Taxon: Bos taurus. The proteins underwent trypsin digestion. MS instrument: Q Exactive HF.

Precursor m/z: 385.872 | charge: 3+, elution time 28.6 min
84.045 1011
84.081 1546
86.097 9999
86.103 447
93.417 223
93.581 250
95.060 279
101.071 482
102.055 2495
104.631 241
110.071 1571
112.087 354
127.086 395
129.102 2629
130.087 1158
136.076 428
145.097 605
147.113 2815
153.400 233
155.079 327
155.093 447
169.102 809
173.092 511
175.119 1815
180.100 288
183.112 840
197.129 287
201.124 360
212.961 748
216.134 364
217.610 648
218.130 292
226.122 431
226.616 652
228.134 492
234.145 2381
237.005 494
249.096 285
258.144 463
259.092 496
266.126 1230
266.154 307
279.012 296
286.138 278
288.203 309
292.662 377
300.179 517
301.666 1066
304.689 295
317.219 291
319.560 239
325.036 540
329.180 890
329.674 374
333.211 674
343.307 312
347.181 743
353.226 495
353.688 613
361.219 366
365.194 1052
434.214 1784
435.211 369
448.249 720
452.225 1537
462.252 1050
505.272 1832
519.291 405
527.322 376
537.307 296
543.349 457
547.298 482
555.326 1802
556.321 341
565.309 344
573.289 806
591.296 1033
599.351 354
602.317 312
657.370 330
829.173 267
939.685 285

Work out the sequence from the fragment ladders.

At charge 3+, a precursor m/z of 385.872 gives a neutral mass of 1154.594 Da.

y ions, from the C-terminus, starting at water plus a proton (19.018):
y1 147.113: +128.095 = K
y2 234.145: +87.032 = S
y3 333.211: +99.066 = V
y4 462.252: +129.041 = E
y5 591.296: +129.044 = E
Difference between MH+ and the last y ion: 564.31 = residues not identified by this step

b ladder (N-terminus first), start = proton (1.007):
b2 266.126: +265.119 = possibly H + Q
b3 365.194: +99.068 = V
b4 452.225: +87.031 = S
b5 565.309: +113.084 = L/I

Result: (265.119 Da)VSLEEVSK, incomplete where a mass is shown. Leu and Ile weigh the same, so both are written L.

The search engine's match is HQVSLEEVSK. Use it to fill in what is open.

265.119: HQ, 265.117 by calculation
Calculated mass 1154.593 Da; observed 1154.594 Da.

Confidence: 0.99
Assigned peaks: imm. L/I 86.097; y1 147.113; y1-H2O 129.102; imm. E 102.055; y2 234.145; b4-H2O 434.214; imm. H 110.071; imm. K-NH3 84.081; b4 452.225; b2 266.126; y1-NH3 130.087; b3 365.194; y4 462.252; y5 591.296; imm. E-H2O 84.045; internal SL-H2O 183.112; y5-H2O 573.289; b3-H2O 347.181; y3 333.211; b4++ 226.616; b4-H2O++ 217.610; internal EE 259.092; internal QV 228.134; imm. Q 101.071; b5-H2O 547.298; y2-H2O 216.134; internal SL 201.124; b5 565.309; b2-NH3 249.096